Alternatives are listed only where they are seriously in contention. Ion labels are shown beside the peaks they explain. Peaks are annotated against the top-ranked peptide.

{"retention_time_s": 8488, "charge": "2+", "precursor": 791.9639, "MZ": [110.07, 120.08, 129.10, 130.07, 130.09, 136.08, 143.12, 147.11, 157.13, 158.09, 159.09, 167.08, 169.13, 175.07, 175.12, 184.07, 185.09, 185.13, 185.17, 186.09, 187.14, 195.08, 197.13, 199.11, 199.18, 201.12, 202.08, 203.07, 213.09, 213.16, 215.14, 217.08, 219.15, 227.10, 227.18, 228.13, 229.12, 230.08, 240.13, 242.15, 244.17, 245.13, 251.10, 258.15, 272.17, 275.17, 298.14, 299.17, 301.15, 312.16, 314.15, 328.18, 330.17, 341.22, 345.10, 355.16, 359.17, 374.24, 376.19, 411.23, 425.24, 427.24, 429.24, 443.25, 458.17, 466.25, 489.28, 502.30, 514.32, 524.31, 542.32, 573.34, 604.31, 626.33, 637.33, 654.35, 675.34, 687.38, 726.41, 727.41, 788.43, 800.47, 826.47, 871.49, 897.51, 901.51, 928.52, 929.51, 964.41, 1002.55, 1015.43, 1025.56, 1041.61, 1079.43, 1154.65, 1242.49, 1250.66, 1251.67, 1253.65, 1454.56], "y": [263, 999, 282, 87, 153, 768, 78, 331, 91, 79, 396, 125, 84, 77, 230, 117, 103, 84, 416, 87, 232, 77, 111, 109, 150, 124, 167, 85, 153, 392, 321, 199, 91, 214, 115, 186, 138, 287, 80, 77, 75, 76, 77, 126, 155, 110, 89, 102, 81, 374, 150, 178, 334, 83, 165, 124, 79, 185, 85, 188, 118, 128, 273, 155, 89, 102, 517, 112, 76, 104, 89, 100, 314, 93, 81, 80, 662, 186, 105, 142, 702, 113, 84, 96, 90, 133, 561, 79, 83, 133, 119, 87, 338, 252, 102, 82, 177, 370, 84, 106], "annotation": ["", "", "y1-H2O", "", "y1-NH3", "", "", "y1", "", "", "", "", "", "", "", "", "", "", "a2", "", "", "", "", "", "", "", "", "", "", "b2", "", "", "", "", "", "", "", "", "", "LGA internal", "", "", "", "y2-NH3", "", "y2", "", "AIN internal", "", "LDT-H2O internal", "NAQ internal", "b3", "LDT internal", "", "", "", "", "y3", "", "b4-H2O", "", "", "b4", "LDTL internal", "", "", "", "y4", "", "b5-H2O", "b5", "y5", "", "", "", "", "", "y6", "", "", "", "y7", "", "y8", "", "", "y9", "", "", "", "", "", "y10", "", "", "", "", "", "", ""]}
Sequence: VLDTLLGAINAQVQK
Conf.: 99%
PTMs: none | Molecular formula: C70H123N19O22 | Calculated monoisotopic mass: 1581.9090 Da | Precursor error: +2.7 ppm | Matched intensity: 30% | Cleavages seen: 13 of 14 | Protein: MOG interacting and ectopic P-granules protein 1 (mep-1, Q21502) | Residues: 270-284

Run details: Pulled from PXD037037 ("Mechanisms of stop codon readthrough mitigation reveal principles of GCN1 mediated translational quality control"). Organisms in this study: Caenorhabditis elegans and Homo sapiens. Digested with trypsin. Spectra from Q Exactive HF, fragmentation method HCD.